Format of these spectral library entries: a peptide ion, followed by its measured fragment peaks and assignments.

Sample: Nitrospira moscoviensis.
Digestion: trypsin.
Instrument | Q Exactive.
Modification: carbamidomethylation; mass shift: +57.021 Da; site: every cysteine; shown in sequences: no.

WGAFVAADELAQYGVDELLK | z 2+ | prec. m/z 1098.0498
{159.091, 287} (Imm-W), {187.106, 190}, {219.112, 93} (int(AF)), {219.148, 106}
{244.107, 524} (b2+), {245.075, 168} (int(DE)), {260.196, 163} (y2+), {270.125, 102}
{276.133, 321} (int(GAF)), {298.117, 106}, {302.147, 100}, {315.143, 999} (b3+)
{318.180, 125} (int(AFV)), {347.207, 120}, {358.158, 168} (int(DEL)), {369.190, 123}
{373.277, 121} (y3+), {375.201, 209} (int(GAFV)), {417.189, 170}, {429.193, 99} (int(ADEL))
{434.216, 200} (a4+), {446.238, 148}, {462.210, 183} (b4+), {502.320, 226} (y4+)
{516.258, 186}, {533.290, 123}, {561.277, 141} (b5+), {617.348, 206} (y5+)
{632.315, 96} (b6+), {773.437, 416} (y7+), {936.500, 324} (y8+), {1047.536, 175} (y9-NH3+)
{1064.546, 99}, {1135.594, 248} (y10+), {1248.679, 133} (y11+), {1377.726, 94} (y12+)
{1492.748, 132} (y13+), {1493.743, 132} (y13+ M+1), {1563.792, 191} (y14+), {1634.822, 299} (y15+)
Confidence: 0.99

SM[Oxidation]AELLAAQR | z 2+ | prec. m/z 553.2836
{79.564, 163}, {84.081, 250}, {86.097, 386} (Imm-L/I), {92.911, 229}
{101.071, 223}, {110.071, 296}, {129.102, 375}, {130.645, 156}
{136.039, 317}, {143.081, 285}, {154.049, 524}, {161.750, 196}
{167.055, 424}, {171.075, 203} (b2-CH4SO+), {175.118, 398} (y1+), {225.041, 236}
{233.637, 173}, {235.074, 521} (b2+), {239.094, 999}, {241.092, 607}
{260.267, 164}, {299.060, 232}, {301.019, 219}, {301.056, 322}
{355.073, 200}, {445.247, 338} (y4+), {470.343, 246}, {558.330, 344} (y5+)
{637.601, 196}, {667.154, 222}, {671.407, 415} (y6+), {692.794, 225}
{762.068, 218}, {800.454, 218} (y7+), {871.485, 648} (y8+)
Confidence: 0.99